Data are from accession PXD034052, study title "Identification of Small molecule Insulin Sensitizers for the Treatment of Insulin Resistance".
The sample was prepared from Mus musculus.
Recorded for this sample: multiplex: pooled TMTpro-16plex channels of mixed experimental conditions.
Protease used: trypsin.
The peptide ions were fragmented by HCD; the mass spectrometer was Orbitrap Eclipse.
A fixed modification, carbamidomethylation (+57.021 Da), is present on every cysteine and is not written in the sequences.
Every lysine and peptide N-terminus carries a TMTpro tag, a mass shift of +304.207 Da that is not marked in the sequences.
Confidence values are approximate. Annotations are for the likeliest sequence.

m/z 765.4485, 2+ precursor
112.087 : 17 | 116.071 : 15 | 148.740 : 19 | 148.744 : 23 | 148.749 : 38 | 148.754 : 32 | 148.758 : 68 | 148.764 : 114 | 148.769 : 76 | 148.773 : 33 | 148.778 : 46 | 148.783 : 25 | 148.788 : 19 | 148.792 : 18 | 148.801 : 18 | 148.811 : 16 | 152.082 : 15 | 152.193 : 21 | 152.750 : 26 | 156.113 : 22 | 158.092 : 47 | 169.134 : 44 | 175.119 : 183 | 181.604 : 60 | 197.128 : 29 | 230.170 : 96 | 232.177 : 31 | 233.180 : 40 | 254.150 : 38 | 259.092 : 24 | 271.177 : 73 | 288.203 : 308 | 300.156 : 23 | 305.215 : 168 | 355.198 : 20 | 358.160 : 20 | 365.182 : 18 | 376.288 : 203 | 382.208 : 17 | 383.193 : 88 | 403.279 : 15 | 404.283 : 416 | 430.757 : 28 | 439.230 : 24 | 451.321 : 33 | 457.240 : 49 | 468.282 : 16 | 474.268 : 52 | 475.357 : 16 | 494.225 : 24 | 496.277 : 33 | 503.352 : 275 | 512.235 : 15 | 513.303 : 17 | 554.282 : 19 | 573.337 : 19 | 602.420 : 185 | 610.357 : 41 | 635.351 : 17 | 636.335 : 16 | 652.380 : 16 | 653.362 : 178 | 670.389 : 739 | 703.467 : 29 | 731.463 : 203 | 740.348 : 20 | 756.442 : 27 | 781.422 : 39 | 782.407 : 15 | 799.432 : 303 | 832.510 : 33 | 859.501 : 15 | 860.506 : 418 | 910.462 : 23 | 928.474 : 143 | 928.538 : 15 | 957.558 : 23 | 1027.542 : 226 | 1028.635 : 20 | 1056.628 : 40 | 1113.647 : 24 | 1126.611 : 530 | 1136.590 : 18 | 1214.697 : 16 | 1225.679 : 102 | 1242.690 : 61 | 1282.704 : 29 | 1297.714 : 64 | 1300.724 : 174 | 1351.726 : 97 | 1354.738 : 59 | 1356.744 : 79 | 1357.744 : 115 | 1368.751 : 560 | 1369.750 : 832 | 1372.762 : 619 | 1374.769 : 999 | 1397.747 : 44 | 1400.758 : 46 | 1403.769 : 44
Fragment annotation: {"175.119": "y1 +R", "288.203": "y2 +L", "474.268": "y4 +GE", "573.337": "y5 +V", "670.389": "y6 +P", "799.432": "y7 +E", "928.474": "y8 +E", "1027.542": "y9 +V", "1126.611": "y10 +V", "404.283": "b1 +V", "503.352": "b2 +V", "602.420": "b3 +V", "731.463": "b4 +E", "860.506": "b5 +E", "957.558": "b6 +P", "1056.628": "b7 +V", "1113.647": "b8 +G", "1242.690": "b9 +E", "158.092": "y1-NH3", "271.177": "y2-NH3", "457.240": "y4-NH3", "652.380": "y6-H2O", "653.362": "y6-NH3", "781.422": "y7-H2O", "782.407": "y7-NH3", "910.462": "y8-H2O", "376.288": "a1", "475.357": "a2", "703.467": "a4", "832.510": "a5", "1028.635": "a7", "1214.697": "a9", "756.442": "precursor-H2O++", "169.134": "internal PV-CO", "197.128": "internal PV", "254.150": "internal PVG", "259.092": "internal EE", "300.156": "internal GEL", "358.160": "internal VEE", "383.193": "internal EPVG", "496.277": "internal PVGEL", "112.087": "R-NH3 immonium", "305.215": "intact tag"}
Putative IDs:
- VVVEEPVGELR [0.99]
Modifications: only the fixed ones
Calculated mass: 1528.8785 Da
Error: +2.5 ppm
Bond coverage: 10 of 10
Source protein: Phosphoribosylformylglycinamidine synthase (Pfas, Q5SUR0)
Protein positions: 997-1007